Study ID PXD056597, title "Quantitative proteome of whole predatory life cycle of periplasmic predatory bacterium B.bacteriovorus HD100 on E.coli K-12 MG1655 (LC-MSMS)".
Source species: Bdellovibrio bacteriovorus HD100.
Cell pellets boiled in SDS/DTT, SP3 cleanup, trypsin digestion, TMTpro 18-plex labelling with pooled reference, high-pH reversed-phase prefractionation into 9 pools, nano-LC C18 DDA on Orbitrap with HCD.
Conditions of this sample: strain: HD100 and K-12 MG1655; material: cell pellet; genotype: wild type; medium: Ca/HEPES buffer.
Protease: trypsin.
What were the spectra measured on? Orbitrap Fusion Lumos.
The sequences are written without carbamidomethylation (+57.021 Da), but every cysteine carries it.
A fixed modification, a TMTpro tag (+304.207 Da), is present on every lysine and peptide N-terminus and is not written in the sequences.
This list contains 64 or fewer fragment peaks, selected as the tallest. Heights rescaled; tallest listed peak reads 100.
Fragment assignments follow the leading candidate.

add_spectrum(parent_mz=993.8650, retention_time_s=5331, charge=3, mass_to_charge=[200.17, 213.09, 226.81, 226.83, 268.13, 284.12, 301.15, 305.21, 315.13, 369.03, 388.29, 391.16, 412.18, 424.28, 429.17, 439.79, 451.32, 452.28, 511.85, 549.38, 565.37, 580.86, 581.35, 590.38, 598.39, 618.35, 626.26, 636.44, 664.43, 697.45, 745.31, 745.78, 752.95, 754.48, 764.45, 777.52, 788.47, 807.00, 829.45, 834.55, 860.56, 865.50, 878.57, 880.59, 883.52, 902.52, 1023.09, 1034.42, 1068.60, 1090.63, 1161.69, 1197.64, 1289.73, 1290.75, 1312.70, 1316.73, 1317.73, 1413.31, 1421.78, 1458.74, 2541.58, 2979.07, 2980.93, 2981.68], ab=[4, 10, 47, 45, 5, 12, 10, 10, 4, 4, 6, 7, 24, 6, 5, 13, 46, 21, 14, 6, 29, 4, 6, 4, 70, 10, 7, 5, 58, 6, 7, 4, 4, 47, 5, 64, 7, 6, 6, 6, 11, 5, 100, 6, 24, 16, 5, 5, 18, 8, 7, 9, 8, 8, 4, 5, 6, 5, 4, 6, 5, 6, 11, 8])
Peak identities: 451.32 (y1 +K), 598.39 (y2 +F), 697.45 (y3 +V), 754.48 (y4 +G), 883.52 (y5 +E), 1068.60 (y7 +GQ), 1197.64 (y8 +E), 1458.74 (y10 +FN), 452.28 (b1 +F), 565.37 (b2 +I), 664.43 (b3 +V), 777.52 (b4 +I), 878.57 (b5 +T), 1090.63 (b7 +PD), 1161.69 (b8 +A), 1289.73 (b9 +Q), 865.50 (y5-H2O), 860.56 (b5-H2O), 424.28 (a1), 636.44 (a3), 213.09 (int PD), 284.12 (int PDA), 315.13 (int DAQ), 391.16 (int FNE), 412.18 (int PDAQ), 429.17 (int NEGQ), 305.21 (intact tag)
Assignment: FIVITPDAQMTFNEGQEGVFK
Estimated confidence: 0.99
Elemental formula: C124[13C]14H213N27[15N]4O39S
Matched intensity: 66%
Bonds covered: 16 of 20
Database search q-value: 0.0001
Species: Bdellovibrio bacteriovorus